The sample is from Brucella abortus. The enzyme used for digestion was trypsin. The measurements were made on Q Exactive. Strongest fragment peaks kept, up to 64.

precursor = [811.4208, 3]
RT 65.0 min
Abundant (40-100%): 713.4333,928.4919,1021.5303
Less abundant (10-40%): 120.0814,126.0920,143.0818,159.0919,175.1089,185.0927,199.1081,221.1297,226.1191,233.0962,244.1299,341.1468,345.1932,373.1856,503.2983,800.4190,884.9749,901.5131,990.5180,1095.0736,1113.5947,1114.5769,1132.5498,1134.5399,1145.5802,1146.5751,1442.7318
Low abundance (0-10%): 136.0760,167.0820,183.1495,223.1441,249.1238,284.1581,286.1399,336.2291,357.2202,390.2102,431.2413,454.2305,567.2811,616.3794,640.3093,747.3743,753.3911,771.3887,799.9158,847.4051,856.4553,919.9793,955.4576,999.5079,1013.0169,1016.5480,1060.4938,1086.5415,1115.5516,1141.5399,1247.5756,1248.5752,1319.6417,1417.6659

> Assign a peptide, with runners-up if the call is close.
AATFWSGLRPMTPDSTPIIGGTR [99%]

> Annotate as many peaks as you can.
120.0814 F immonium, 143.0818 b2, 159.0919 W immonium, 199.1081 TP internal, 221.1297 TF-CO internal, 226.1191 b3-H2O, 233.0962 MT internal, 244.1299 b3, 249.1238 TF internal, 286.1399 STP internal, 357.2202 y7 2+, 373.1856 b4-H2O, 390.2102 y4, 503.2983 y5, 616.3794 y6, 713.4333 y7, 799.9158 y15 2+, 800.4190 y15 2+ isotope, 884.9749 y17 2+, 901.5131 y9, 919.9793 y18-NH3 2+, 928.4919 y18 2+, 990.5180 b9, 999.5079 y10-NH3, 1013.0169 b19-H2O 2+, 1016.5480 y10, 1021.5303 y19 2+, 1095.0736 y20 2+, 1113.5947 y11, 1145.5802 y21 2+, 1442.7318 y14

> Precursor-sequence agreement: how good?
Error in ppm: +3.6 (calculated m/z 811.4179).

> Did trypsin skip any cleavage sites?
No.